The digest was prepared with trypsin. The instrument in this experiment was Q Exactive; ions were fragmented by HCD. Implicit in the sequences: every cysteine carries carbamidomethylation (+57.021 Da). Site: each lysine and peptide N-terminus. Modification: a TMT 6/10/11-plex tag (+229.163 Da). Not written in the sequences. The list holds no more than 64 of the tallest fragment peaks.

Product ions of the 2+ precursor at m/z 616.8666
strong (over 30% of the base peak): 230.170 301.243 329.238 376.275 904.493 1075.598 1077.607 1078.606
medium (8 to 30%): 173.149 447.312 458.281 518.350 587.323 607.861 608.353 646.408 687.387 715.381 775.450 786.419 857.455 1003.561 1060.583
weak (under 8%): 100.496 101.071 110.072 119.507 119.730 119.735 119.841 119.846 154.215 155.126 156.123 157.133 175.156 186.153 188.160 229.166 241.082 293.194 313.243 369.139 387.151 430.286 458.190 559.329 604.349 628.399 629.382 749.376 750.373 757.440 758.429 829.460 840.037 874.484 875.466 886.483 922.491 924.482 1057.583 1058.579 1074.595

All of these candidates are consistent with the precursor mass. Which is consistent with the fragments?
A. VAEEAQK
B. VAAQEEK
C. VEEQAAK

C. Match counts for b and y ions: 4 for A, 4 for B and 12 for C.

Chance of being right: 99%
Annotation:
- y1, 376.275
- y2, 447.312
- y3, 518.350
- y4, 646.408
- y5, 775.450
- y6, 904.493
- b1, 329.238
- b2, 458.281
- b3, 587.323
- b4, 715.381
- b5, 786.419
- b6, 857.455
- y4-H2O, 628.399
- y4-NH3, 629.382
- y5-H2O, 757.440
- y5-NH3, 758.429
- y6-H2O, 886.483
- a1, 301.243
- a2, 430.286
- a3, 559.329
- a4, 687.387
- a6, 829.460
- precursor-H2O++, 607.861
- precursor-NH3++, 608.353
- internal EEQ-H2O, 369.139
- internal EEQ, 387.151
- internal EEQA, 458.190
- imm. Q, 101.071
- cleaved tag, 230.170